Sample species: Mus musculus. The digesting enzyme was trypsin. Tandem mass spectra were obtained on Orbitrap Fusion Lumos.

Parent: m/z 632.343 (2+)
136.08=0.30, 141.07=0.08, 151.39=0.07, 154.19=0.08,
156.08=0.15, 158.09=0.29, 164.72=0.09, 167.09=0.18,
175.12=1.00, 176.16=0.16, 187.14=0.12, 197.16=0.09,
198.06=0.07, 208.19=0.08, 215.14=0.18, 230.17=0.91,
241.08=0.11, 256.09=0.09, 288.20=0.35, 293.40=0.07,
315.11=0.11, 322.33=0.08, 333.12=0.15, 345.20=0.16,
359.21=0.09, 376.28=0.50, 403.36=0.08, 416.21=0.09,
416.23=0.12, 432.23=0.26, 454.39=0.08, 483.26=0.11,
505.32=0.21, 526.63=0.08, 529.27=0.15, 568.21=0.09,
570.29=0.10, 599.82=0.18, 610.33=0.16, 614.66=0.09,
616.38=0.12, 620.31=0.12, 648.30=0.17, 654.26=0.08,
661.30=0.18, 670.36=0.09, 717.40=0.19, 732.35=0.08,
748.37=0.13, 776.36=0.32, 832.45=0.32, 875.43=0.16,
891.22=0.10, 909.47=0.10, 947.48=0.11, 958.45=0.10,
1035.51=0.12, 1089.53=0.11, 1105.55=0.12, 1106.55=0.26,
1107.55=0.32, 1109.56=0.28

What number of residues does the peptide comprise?
It contains 9 residues.

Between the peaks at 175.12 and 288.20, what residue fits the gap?
The residue mass of leucine or isoleucine (L/I) is 113.08, which matches the gap of 113.08.

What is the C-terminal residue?
R, that is, arginine.

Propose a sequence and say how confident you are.
[TMT6plex]-SDSEQVTLR
Conf.: 99%

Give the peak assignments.
158.09 y1-NH3 | 175.12 y1 | 230.17 cleaved tag | 288.20 y2 | 432.23 b2 | 616.38 y5 | 620.31 a4 | 648.30 b4 | 748.37 a5 | 776.36 b5 | 832.45 y7 | 875.43 b6 | 947.48 y8

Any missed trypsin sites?
It has none.

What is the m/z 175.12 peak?
That peak, m/z 175.12, is y1: the last residue (R), charge 1+.

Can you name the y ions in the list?
y1, y2, y5, y7 and y8.

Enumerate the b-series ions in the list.
b2, b4, b5 and b6.